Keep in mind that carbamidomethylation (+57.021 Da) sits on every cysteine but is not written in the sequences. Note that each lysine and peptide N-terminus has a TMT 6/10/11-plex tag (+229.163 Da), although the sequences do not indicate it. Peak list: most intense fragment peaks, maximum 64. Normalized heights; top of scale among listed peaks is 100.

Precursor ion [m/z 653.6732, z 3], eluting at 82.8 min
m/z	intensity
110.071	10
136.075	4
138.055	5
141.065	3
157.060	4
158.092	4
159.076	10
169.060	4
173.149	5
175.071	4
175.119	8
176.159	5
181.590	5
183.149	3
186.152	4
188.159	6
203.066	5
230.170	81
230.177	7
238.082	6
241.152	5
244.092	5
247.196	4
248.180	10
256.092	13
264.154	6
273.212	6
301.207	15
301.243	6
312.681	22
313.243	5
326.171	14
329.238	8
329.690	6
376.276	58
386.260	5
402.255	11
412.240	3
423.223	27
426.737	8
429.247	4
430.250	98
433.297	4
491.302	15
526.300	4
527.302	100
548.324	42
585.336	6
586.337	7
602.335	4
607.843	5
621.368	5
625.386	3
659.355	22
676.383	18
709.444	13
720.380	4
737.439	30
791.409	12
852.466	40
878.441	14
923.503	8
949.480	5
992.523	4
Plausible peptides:
  AEPPLN(deam)ASASDQGDK, almost certain, 99%
Modifications: deamidation on N6
Molecular formula: C77[13C]8H137N19[15N]2O31
Explained intensity: 76%
Cleavages seen: 13 of 14
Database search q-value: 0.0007
Residues whose order the peaks leave open: P4-L5
Fragment ions:
* 527.302 = b3
* 430.250 = b2
* 230.170 = whole tag
* 376.276 = y1
* 548.324 = y3
* 852.466 = b6
* 737.439 = b5
* 423.223 = internal PPLN(deam)
* 659.355 = y4-17
* 676.383 = y4
* 491.302 = y2
* 301.207 = b1
* 878.441 = y6
* 326.171 = internal PLN(deam)
* 709.444 = a5
* 791.409 = y5
* 402.255 = a2
* 159.076 = internal AS
* 923.503 = b7
* 329.690 = y4-18^2
* 273.212 = a1
* 949.480 = y7
* 203.066 = internal SD
* 244.092 = internal DQ
* 992.523 = b8-18
* 175.071 = internal SD-28
* 412.240 = b2-18
* 141.065 = internal AS-18

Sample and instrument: The material is from Sus scrofa domesticus. The sample: material: lung tissue; tmt mix: control and hydrogen sulfide inhalation lung samples; fraction: fraction 4. Protease for the digest: trypsin. For these measurements the instrument was Orbitrap Fusion Lumos and fragmentation was done by HCD.